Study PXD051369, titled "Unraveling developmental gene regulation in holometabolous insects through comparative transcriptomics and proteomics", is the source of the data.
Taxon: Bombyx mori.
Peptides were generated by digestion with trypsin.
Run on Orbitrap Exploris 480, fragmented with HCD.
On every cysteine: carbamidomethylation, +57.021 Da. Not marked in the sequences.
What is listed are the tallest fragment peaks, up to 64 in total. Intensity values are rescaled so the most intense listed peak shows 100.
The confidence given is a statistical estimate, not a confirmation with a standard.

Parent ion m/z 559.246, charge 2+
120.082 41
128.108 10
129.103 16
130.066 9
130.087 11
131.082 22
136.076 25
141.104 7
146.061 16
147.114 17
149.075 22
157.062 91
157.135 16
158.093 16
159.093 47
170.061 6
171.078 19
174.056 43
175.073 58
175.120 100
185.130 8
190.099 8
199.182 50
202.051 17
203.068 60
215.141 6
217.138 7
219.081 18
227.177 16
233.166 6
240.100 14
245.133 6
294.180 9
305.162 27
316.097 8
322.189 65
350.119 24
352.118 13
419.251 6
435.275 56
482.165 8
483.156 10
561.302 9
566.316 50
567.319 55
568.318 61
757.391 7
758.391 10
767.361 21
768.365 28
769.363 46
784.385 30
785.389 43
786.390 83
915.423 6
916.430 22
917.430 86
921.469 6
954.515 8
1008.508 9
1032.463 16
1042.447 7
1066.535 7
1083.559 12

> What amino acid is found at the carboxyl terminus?
R, that is, arginine.

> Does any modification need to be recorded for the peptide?
Yes, namely dioxidation on W4.

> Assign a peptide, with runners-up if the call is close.
SDMW(diox)MIFR [0.90]

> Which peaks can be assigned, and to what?
- y1, 175.120
- y2, 322.189
- b2, 203.068
- a2, 175.073
- y3, 435.275
- y4, 566.316
- W immonium, 159.093
- F immonium, 120.082
- y5, 784.385
- y2-NH3, 305.162
- y5-NH3, 767.361
- y1-NH3, 158.093
- b3-H2O, 316.097
- y6, 915.423